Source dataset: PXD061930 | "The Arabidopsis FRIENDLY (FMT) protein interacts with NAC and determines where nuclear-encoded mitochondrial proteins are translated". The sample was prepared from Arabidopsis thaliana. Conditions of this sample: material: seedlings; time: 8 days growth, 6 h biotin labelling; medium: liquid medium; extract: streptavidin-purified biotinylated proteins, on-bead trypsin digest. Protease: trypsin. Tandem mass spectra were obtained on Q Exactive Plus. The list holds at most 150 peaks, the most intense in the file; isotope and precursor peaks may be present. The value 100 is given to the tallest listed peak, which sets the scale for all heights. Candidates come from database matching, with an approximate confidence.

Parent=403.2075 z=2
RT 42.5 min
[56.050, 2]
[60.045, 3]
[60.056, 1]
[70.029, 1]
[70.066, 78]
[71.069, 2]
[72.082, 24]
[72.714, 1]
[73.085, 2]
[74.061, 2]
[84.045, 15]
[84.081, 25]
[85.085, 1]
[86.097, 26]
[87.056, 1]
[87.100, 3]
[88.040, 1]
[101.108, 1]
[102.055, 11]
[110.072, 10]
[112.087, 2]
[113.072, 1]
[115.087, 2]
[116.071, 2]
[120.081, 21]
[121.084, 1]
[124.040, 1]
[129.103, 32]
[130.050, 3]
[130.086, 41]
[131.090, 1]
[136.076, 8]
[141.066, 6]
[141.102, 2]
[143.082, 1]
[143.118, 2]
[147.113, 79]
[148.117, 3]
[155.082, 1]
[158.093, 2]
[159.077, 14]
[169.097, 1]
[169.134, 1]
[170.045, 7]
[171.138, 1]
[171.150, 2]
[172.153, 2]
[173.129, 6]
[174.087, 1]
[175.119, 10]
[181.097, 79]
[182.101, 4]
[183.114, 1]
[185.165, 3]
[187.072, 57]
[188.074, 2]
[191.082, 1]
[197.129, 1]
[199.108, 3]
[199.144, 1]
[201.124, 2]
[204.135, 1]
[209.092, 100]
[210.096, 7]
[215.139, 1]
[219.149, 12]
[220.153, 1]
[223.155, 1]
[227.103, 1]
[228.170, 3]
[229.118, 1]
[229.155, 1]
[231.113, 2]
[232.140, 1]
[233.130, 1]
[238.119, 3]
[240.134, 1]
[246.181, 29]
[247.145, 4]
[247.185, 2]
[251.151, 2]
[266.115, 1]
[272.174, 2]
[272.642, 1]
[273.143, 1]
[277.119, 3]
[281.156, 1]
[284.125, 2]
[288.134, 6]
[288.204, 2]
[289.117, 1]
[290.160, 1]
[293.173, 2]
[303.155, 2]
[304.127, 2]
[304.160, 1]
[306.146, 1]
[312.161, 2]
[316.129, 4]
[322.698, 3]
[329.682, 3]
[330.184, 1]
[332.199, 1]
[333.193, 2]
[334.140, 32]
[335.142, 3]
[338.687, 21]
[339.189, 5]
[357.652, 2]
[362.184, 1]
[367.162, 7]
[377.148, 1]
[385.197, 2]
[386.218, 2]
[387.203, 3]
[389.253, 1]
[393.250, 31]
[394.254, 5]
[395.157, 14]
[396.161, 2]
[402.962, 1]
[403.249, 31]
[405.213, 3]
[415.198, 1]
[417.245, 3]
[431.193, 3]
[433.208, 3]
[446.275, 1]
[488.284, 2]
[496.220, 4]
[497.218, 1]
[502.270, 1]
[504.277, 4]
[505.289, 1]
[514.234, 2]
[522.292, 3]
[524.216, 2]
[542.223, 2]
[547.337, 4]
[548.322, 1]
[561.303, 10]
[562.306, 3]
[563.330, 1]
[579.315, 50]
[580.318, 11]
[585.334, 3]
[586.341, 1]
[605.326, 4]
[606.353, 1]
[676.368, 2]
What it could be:
#1 EPGEFVK (firm, 99%)
Molecular formula: C37H56N8O12 | Share of listed intensity explained: 70% | Backbone bonds with an ion: 6 of 6 | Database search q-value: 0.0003 | Order taken from the database: none
Assigned peaks: b2-H2O 209.09; y1 147.11; imm P 70.07; internal GE 187.07; y5 579.32; y1-NH3 130.09; y1-H2O 129.10; internal GEF 334.14; y3 393.25; y2 246.18; imm K-NH3 84.08; imm V 72.08; y6++ 338.69; imm F 120.08; imm E-H2O 84.05; b4-H2O 395.16; internal GE-CO 159.08; internal FV-CO 219.15; a1 102.06; y5 isotope 580.32; y5-H2O 561.30; b2-H2O isotope 210.10; y3 isotope 394.25; y6++ isotope 339.19; internal FV 247.15; y4-H2O 504.28; internal GEF-H2O 316.13; y2-H2O 228.17; y6-H2O++ 329.68; y1 isotope 148.12; y4 522.29; internal GEF isotope 335.14; internal GEFV 433.21; y5-H2O isotope 562.31; a2 199.11; internal EF 277.12; internal PGEF 431.19; b5-H2O 542.22; imm V isotope 73.09; b3 284.13; y6 676.37; internal GE isotope 188.07; imm P isotope 71.07; y2 isotope 247.19; b4-H2O isotope 396.16; imm K 101.11; y5-H2O++ 281.16; internal PG 155.08; y1-NH3 isotope 131.09; imm K-NH3 isotope 85.09; y6-H2O++ isotope 330.18; imm F isotope 121.08; y5++ 290.16; b2 227.10; internal FV-CO isotope 220.15; y2-NH3 229.16; b3-H2O 266.12